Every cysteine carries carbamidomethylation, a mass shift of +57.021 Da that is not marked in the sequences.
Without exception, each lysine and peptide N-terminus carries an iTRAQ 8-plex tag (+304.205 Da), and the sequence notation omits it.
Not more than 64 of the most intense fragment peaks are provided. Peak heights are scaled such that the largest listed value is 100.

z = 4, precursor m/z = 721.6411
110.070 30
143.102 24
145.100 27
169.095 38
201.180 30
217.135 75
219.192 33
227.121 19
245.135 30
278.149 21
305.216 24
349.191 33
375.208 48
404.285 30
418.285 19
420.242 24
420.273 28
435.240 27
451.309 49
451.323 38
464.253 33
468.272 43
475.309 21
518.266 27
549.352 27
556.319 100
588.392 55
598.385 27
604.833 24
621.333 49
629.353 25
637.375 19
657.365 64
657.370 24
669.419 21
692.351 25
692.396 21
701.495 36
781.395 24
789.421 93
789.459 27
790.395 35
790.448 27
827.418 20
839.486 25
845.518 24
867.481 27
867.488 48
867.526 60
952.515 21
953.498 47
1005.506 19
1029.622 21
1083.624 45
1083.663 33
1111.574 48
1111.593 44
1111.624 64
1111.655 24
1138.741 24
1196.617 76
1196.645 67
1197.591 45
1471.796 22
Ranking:
#1 QSHPLPFPPPTALPFYPASVYPR | 0.90
PTMs: only the fixed ones; Molecular formula: C133[13C]7H203N32[15N]O33; Backbone bonds with an ion: 8 of 22; Protein: Family with sequence similarity 120A (FAM120A, A0ABI7WZ86); Order not shown by the fragments: Q1-H3, P4-L5, P6-F7, P9-L13, P14-Y16, P17-A18, S19-V20, Y21-R23
Peak identities:
m/z 110.070: immonium H
m/z 305.216: cleaved tag
m/z 435.240: y(3)
m/z 464.253: int PPPTA
m/z 518.266: int PASVY
m/z 556.319: b(7)^2
m/z 604.833: b(8)^2
m/z 621.333: y(5)
m/z 657.365: b(3)
m/z 781.395: y(14)-NH3^2
m/z 789.421: y(7)
m/z 867.488: b(5)
m/z 1083.624: a(7)
m/z 1111.624: b(7)
m/z 1196.617: y(10)

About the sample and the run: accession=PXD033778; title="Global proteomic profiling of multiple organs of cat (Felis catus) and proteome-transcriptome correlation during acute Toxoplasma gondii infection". The sample was prepared from Felis catus. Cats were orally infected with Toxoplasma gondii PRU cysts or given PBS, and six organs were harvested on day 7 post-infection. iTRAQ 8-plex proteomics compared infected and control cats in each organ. Conditions of this sample: time: 7 days post-infection. The enzyme used for digestion was trypsin. Spectra were acquired on TripleTOF 5600.